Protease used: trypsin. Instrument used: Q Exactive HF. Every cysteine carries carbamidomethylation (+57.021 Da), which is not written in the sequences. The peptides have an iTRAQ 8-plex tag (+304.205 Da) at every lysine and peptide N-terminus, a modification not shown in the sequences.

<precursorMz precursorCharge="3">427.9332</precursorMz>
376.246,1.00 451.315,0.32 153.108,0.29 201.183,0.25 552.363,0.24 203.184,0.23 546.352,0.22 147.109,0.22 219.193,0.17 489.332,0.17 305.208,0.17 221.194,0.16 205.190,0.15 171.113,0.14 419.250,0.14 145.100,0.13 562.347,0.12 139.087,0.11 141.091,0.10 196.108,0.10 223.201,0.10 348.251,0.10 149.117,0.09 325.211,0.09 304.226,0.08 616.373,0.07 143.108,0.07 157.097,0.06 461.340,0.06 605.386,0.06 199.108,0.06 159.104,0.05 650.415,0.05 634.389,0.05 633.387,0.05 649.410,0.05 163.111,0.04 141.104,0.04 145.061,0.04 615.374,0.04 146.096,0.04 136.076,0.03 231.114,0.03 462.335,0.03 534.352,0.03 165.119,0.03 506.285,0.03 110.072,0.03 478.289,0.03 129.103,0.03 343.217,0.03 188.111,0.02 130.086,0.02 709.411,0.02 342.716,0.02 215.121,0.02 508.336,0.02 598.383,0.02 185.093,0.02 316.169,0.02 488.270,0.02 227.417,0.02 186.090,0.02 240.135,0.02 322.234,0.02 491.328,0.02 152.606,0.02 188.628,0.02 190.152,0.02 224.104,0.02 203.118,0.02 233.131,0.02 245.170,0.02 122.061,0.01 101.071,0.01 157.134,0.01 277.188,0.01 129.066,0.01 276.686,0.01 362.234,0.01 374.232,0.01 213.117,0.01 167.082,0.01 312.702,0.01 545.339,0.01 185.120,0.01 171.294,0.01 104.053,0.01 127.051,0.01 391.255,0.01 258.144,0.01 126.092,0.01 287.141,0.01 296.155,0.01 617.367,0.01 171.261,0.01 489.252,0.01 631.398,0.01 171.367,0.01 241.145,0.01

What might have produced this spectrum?
- ALGSPTK, strong

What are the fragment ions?
240.135 = internal LGS-H2O | 258.144 = internal LGS | 276.686 = y2²⁺ | 305.208 = tag ion | 325.211 = y3²⁺ | 348.251 = a1 | 376.246 = b1 | 451.315 = y1 | 461.340 = a2 | 489.332 = b2 | 534.352 = y2-H2O | 546.352 = b3 | 552.363 = y2 | 605.386 = a4 | 615.374 = b4-H2O | 631.398 = y3-H2O | 633.387 = b4 | 649.410 = y3

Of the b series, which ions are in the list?
b1, b2, b3 and b4.

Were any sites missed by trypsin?
There are none.